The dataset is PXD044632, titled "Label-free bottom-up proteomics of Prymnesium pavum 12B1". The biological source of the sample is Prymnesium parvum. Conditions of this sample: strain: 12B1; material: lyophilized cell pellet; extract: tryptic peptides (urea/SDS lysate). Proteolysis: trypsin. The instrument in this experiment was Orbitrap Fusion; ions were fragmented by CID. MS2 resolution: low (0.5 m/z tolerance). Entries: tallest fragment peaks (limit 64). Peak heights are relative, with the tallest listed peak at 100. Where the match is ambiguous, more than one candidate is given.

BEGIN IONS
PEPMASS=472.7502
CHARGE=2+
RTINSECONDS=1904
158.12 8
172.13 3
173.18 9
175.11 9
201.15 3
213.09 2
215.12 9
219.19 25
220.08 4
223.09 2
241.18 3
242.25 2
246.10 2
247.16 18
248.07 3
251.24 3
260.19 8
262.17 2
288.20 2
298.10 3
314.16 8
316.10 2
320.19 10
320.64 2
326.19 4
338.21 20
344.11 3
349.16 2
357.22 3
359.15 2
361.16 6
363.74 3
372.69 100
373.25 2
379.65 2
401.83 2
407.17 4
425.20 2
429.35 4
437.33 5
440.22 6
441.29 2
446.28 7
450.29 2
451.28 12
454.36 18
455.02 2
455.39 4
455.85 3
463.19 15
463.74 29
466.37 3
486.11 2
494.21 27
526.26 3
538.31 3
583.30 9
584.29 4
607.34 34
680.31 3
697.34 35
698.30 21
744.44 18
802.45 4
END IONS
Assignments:
y6²⁺ 372.69
y5 607.34
precursor-H2O²⁺ 463.74
y4 494.21
b3 338.21
y6 744.44
b4 451.28
b3-H2O 320.19
a2 173.18
y1 175.11
y1-NH3 158.12
y3 407.17
y7²⁺ 429.35
b2 201.15
b5 538.31
y2-H2O 288.20
Sequence: SIHLSTMR
Confidence in the match: confident
Runners-up: nothing close
Elemental formula: C39H69N13O12S; Precursor error: -5.4 ppm; Intensity explained: 51%; Backbone bonds with an ion: 6 of 7; Source protein: ACT domain-containing protein (AB1Y20_002612, A0AB34J9J7); Protein positions: 122-129; Precursor neutral mass: 943.486 Da; Stretches of unproven order: T6-M7